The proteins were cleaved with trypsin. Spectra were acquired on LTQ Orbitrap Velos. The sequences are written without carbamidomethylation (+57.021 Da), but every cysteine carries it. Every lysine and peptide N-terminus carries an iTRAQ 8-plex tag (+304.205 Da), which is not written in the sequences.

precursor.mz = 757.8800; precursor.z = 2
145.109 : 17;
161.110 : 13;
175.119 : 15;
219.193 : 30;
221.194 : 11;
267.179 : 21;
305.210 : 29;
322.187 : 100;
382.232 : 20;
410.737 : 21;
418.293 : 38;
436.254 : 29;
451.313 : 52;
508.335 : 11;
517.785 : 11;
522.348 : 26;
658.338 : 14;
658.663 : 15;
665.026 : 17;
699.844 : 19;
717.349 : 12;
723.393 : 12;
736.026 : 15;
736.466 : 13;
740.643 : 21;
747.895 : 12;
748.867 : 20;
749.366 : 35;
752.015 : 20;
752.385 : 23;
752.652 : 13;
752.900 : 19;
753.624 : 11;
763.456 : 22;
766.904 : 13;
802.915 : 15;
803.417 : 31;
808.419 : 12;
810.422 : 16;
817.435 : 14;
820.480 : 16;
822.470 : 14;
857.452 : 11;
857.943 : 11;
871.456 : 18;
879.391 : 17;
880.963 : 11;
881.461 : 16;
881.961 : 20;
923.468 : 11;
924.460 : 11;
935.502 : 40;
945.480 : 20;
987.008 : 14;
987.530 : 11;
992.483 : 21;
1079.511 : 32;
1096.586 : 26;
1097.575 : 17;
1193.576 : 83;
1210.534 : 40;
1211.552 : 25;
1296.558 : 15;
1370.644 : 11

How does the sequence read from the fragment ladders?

For precursor m/z 757.8800 and charge 2+: neutral mass 1513.745 Da.

y series, C-terminal end first, starting from the mass of water plus a proton (19.018):
y1 175.119: +156.101 = R
y2 322.187: +147.068 = F
y? 879.391: +557.204 = a gap (residues unknown)
y? 992.483: +113.092 = L/I
y? 1079.511: +87.028 = S
The gap from the last y ion to the whole peptide (MH+) is 435.24, which corresponds to M with the terminal +304.21

With a proton (1.007) as the starting point, the b ladder from the N-terminus reads:
b1 436.254: +435.247 = M with the terminal +304.21
b? 723.393: +287.139 = perhaps M + R, or T + W (order unknown)
b? 810.422: +87.029 = S
b? 1193.576: +383.154 = a gap (residues unknown)
Whole peptide (MH+, less water) minus the last b ion: 303.17 = perhaps F + R (order unknown)

Joining the ladders at b 723.393 and y 879.391: 87.02 = S

These singly charged ions give only part of the sequence: MSLSS[gap 383.154]FR. Leu and Ile weigh the same, so both are written L.

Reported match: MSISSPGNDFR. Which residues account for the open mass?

383.154 Da is PGND, whose residues add up to 383.144.
Whole peptide: calculated 1513.750 Da, measured 1513.745.

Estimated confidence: confident
Annotated peaks: y1 175.12; whole tag 305.21; y2 322.19; b1 436.25; b4 723.39; prec-18^2 748.87; prec-17^2 749.37; b5 810.42; y8 879.39; y9 992.48; y10 1079.51; b9 1193.58